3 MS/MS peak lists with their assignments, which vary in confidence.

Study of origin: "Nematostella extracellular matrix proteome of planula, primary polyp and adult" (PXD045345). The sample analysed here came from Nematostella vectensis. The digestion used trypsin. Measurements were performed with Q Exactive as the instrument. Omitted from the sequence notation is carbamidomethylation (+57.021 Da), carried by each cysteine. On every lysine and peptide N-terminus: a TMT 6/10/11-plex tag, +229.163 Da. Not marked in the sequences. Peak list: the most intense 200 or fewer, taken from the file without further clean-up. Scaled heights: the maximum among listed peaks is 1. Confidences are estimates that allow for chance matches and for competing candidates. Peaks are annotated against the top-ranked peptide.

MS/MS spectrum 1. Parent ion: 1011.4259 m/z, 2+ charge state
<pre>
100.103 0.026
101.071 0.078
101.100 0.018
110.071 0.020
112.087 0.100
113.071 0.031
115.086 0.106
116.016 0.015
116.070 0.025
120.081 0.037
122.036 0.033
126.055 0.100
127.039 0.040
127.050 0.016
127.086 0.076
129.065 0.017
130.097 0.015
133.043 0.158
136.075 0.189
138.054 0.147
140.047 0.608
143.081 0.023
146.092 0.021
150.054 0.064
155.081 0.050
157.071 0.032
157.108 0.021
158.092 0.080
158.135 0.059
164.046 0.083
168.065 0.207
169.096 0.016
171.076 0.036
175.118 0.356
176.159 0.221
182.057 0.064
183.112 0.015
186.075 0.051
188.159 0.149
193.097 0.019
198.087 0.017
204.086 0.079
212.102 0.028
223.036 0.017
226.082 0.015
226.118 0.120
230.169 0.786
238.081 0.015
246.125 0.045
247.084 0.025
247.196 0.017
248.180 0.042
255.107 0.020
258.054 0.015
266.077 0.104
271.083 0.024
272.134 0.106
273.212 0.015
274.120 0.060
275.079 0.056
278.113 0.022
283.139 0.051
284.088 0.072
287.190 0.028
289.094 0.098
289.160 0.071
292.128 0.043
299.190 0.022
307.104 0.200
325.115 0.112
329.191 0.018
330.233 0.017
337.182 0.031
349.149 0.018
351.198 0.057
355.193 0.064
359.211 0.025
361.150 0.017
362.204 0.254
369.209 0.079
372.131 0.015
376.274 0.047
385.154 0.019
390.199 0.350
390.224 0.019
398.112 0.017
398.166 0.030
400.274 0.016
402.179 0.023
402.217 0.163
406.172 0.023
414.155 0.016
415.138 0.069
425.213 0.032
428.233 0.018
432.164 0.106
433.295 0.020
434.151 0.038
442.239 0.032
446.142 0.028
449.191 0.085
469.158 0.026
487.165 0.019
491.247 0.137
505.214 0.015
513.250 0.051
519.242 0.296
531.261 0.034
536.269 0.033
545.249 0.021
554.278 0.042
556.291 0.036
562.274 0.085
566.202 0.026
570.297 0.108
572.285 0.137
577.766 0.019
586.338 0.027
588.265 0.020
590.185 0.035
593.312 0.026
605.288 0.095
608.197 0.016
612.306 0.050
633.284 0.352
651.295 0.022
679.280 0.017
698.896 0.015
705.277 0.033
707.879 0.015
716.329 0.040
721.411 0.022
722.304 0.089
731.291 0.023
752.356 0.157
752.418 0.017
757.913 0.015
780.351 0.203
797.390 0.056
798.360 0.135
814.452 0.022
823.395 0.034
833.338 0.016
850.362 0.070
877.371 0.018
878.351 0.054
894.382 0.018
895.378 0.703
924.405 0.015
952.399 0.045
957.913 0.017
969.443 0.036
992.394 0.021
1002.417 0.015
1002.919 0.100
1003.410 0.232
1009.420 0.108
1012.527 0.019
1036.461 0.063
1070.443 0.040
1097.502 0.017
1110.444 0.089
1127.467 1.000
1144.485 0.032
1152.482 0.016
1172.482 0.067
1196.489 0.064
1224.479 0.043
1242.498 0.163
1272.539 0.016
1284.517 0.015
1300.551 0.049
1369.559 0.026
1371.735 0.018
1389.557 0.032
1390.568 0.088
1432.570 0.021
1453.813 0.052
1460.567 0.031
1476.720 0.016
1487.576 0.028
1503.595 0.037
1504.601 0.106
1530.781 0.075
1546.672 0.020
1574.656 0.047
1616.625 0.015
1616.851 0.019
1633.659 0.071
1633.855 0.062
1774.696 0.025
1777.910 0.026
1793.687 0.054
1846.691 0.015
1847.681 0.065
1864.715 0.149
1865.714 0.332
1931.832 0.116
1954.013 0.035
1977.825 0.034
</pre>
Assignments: 1127.467: y9 | 230.169: cleaved tag | 895.378: b5 | 175.118: y1 | 633.284: b3 | 390.199: b1 | 519.242: b2 | 362.204: a1 | 780.351: b4 | 136.075: Imm-Y | 1242.498: y10 | 133.043: Imm-C(cam) | 752.356: a4 | 491.247: a2 | 1009.420: b7 | 432.164: y3-NH3 | 272.134: y2-NH3 | 112.087: Imm-R-NH3 | 289.094: internal-QC | 605.288: a3 | 722.304: y5 | 1110.444: y9-NH3 | 449.191: y3 | 562.274: y4 | 158.092: y1-NH3 | 101.071: Imm-Q | 289.160: y2 | 850.362: y6 | 1172.482: b8 | 274.120: internal-CI | 275.079: internal-CN | 878.351: b5-NH3 | 1300.551: b9 | 952.399: b6 | 246.125: internal-CI-CO | 292.128: internal-YQ | 1070.443: y8 | 434.151: internal-CIC | 120.081: Imm-F | 1503.595: y12 | 705.277: y5-NH3 | 1144.485: a8 | 1389.557: y11 | 1460.567: b10 | 247.084: internal-CN-CO | 402.179: internal-QCI | 406.172: internal-GGYQ | 278.113: internal-GGY | 992.394: b7-NH3 | 545.249: y4-NH3 | 157.108: y1-H2O | 1432.570: a10 | 877.371: b5-H2O | 349.149: internal-GYQ | 833.338: y6-NH3 | 1272.539: a9 | 924.405: a6 | 1002.417: precursor-H2O++
Best candidate: CENFN[+0.9840]GGYQCICNR - confident
Error: -1.0 ppm
Share of listed intensity explained: 49%
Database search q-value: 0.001
Protein match: Uncharacterized protein (NEMVEDRAFT_v1g224395, A7TA59)
Species: Nematostella vectensis
Precursor neutral mass: 2020.837 Da
Stretches of unproven order: none

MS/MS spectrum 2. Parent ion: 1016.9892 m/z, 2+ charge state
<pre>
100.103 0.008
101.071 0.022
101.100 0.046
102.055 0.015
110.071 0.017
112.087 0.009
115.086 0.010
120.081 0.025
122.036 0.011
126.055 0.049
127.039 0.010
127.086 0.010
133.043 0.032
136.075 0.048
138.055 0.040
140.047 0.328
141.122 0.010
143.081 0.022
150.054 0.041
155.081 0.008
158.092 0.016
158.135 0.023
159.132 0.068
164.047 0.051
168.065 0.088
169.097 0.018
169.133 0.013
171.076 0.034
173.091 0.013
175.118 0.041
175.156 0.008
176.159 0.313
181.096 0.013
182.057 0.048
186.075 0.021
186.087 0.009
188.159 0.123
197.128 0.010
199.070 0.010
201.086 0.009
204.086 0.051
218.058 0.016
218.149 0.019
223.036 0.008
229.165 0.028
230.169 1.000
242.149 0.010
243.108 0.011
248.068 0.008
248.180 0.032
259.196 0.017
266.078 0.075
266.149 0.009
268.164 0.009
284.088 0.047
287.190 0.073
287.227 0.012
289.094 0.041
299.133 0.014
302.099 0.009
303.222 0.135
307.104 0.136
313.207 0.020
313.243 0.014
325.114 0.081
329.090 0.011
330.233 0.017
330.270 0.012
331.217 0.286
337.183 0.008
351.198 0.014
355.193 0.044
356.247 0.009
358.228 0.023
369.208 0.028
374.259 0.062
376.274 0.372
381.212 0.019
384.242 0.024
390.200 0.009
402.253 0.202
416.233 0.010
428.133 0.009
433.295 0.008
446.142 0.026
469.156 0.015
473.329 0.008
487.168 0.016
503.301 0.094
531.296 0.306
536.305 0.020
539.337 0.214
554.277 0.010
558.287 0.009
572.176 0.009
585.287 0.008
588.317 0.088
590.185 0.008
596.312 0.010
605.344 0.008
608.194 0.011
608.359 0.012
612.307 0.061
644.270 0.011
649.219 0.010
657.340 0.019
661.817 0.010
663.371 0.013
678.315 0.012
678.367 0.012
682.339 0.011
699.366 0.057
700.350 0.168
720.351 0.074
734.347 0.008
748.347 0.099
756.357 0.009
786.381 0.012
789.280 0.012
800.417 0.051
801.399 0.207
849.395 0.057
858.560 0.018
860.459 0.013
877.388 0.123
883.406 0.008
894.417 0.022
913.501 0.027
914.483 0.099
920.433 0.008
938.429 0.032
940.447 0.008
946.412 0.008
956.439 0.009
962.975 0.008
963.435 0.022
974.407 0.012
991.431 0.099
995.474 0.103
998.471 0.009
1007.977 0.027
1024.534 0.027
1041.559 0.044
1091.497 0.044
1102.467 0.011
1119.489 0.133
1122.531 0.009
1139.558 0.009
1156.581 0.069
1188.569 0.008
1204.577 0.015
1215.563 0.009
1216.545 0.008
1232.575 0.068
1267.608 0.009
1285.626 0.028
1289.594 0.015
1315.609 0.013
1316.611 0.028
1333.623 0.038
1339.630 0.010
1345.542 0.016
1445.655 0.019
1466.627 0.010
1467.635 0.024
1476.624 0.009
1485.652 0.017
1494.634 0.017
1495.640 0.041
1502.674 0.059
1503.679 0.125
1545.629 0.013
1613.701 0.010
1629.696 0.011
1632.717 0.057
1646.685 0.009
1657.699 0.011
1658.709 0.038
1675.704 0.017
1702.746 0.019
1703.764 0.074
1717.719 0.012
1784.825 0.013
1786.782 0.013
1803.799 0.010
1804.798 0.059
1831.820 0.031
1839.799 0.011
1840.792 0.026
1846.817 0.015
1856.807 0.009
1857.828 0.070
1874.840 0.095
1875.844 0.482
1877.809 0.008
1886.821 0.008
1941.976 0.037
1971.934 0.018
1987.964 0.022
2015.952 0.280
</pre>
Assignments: none
Best candidate: no confident match
Precursor neutral mass: 2031.964 Da

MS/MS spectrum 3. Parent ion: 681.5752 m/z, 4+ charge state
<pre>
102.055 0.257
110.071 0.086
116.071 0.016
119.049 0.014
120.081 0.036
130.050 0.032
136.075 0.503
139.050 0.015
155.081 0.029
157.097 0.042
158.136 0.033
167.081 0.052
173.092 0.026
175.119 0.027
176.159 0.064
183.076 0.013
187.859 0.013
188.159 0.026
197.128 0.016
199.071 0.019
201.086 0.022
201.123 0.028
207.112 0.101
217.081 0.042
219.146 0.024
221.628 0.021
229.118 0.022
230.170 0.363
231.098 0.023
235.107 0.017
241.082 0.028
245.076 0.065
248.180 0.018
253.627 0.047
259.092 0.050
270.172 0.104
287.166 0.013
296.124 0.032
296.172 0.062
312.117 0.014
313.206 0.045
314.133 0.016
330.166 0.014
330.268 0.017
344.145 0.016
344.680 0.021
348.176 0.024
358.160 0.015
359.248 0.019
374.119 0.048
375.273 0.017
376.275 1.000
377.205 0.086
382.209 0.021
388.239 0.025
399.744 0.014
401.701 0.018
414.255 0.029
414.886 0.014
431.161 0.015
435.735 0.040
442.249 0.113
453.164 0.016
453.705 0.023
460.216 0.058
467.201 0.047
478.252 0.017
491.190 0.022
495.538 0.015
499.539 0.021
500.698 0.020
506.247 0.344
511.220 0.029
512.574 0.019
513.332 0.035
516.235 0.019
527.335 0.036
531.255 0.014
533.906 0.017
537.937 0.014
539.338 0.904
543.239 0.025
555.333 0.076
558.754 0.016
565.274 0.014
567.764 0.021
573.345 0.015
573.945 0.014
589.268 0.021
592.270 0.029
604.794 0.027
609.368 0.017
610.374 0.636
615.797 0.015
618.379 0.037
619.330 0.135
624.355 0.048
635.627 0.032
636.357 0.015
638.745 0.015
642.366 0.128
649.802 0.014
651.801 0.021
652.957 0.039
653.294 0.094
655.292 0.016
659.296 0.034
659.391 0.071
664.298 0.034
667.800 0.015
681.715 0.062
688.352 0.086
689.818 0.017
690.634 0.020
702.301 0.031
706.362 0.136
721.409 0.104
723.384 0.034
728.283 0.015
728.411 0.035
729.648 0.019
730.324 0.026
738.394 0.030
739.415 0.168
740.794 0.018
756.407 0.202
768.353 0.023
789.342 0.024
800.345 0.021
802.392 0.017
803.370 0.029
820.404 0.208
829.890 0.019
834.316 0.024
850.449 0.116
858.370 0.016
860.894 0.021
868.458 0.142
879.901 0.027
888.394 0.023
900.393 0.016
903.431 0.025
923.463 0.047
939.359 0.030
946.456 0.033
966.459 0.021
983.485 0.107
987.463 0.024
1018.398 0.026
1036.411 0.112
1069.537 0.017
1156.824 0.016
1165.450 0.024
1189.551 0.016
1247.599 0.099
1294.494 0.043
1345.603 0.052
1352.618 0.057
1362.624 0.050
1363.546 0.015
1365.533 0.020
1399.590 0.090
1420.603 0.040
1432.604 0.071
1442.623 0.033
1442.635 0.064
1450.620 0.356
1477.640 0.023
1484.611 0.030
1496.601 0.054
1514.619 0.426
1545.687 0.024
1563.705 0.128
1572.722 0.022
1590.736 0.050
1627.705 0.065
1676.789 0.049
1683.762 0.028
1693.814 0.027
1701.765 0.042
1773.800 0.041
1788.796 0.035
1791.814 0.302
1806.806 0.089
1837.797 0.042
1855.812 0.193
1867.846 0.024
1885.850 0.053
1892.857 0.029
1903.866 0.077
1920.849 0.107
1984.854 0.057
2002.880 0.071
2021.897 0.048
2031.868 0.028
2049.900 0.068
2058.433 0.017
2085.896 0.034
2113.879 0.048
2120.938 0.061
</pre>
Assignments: 376.275: y1 | 539.338: y2 | 610.374: y3 | 136.075: Imm-Y | 230.170: cleaved tag | 506.247: b2 | 1791.814: b14-CH4SO | 102.055: Imm-E | 820.404: b5 | 756.407: b5-CH4SO | 1855.812: b14 | 739.415: y4 | 868.458: y5 | 706.362: b4 | 619.330: b3 | 642.366: b4-CH4SO | 850.449: y5-H2O | 442.249: b2-CH4SO | 1920.849: b15-CH4SO | 721.409: y4-H2O | 270.172: y2++ | 207.112: internal-AY-CO | 1247.599: y8 | 1806.806: y13 | 688.352: b4-H2O | 377.205: b1 | 1903.866: y14 | 555.333: b3-CH4SO | 2049.900: b16-CH4SO | 2120.938: b17-CH4SO | 1984.854: b15 | 1885.850: y14-H2O | 1345.603: y9-NH3 | 1590.736: y11 | 1362.624: y9 | 259.092: internal-EE | 2113.879: b16 | 217.081: internal-SE | 1701.765: y12-H2O | 1837.797: b14-H2O | 1788.796: y13-H2O | 2085.896: a16 | 296.124: internal-PSE-H2O | 511.220: y6++ | 803.370: b5-NH3 | 241.082: internal-EE-H2O | 201.123: internal-LS | 730.324: y10-H2O++ | 173.092: internal-EA-CO | 987.463: b7-NH3 | 231.098: internal-EE-CO | 1477.640: y10 | 229.118: internal-LD | 201.086: internal-EA | 1572.722: b12-NH3 | 567.764: y7++ | 199.071: internal-SE-H2O | 359.248: y1-NH3 | 1069.537: b8-CH4SO | 802.392: b5-H2O | 478.252: a2 | 235.107: internal-AY | 344.145: internal-LDD | 314.133: internal-PSE | 558.754: y7-H2O++ | 358.160: internal-ELD | 615.797: y8-NH3++ | 330.166: internal-ELS | 183.076: internal-EA-H2O
Best candidate: M[+15.9949]ELSNPSELDDLLDEEAYK and a potassium ion in place of a proton (+37.956 Da), position not fixed by the fragments - fairly confident
Protein match: Glycine cleavage system H protein (NEMVEDRAFT_v1g81576, A7RHF2)
Species: Nematostella vectensis
Precursor neutral mass: 2722.272 Da